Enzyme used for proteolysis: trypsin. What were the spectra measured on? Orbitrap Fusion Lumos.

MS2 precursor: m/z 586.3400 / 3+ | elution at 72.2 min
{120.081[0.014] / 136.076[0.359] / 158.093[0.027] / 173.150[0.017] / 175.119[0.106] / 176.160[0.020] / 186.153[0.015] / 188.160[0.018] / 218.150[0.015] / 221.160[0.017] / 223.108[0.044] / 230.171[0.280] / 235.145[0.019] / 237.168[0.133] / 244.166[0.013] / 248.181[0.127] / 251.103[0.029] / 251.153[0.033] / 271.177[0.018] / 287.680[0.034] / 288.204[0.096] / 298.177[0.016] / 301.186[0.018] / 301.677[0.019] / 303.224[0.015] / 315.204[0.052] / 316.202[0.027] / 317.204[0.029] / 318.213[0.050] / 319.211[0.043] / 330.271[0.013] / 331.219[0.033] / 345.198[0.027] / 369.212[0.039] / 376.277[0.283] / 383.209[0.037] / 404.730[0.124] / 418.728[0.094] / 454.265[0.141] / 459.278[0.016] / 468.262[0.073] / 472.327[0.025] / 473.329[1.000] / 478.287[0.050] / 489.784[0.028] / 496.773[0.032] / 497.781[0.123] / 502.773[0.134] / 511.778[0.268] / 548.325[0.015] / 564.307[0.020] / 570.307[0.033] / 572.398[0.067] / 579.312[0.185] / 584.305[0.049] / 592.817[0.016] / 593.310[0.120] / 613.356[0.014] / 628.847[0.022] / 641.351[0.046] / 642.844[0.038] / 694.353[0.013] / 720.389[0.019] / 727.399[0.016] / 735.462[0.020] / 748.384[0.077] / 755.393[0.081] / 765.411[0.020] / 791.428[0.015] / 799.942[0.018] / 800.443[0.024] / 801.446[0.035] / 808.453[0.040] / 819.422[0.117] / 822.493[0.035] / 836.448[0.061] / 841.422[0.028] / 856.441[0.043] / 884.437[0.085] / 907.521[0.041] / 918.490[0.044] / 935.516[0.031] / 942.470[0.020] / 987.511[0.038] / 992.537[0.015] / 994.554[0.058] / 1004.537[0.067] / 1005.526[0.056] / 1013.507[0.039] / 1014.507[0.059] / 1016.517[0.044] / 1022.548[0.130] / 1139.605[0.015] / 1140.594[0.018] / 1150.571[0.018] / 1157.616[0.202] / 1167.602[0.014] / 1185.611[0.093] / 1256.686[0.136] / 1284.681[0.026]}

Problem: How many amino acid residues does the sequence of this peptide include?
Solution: A total of 11 residues.

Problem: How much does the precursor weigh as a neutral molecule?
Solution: Subtract 1.00728 from the m/z and multiply the result by 3: 1755.998 Da.

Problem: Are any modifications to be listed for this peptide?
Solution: Yes. Modification list: a TMT 6/10/11-plex tag on the N-terminus and a TMT 6/10/11-plex tag on K11.

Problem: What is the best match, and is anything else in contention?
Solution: (tmt)-DRTYAVSYVPK(tmt), 99%

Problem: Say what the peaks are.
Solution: 473.329 [y2], 136.076 [immonium Y], 376.277 [y1], 230.171 [tag ion], 511.778 [b7^2], 1157.616 [a8], 1256.686 [a9], 502.773 [b7-18^2], 237.168 [y2^2], 1022.548 [b7], 593.310 [b8^2], 819.422 [b5-17], 418.728 [b5^2], 1185.611 [b8], 748.384 [b4-17], 468.262 [b6^2], 572.398 [y3], 1004.537 [b7-18], 836.448 [b5], 994.554 [a7], 1005.526 [b7-17], 584.305 [b8-18^2], 223.108 [int(SY-28)], 918.490 [b6-17], 907.521 [a6], 808.453 [a5], 642.844 [b9^2], 383.209 [b4^2], 822.493 [y5], 251.153 [b2^2], 935.516 [b6], 251.103 [int(SY)], 317.204 [a1], 345.198 [b1], 1284.681 [b9], 765.411 [b4], 735.462 [y4], 301.677 [b3^2], 1167.602 [b8-18]

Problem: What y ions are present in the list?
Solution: y1, y2, y3, y4 and y5.

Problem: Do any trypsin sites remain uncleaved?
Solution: Yes, 1: after R2.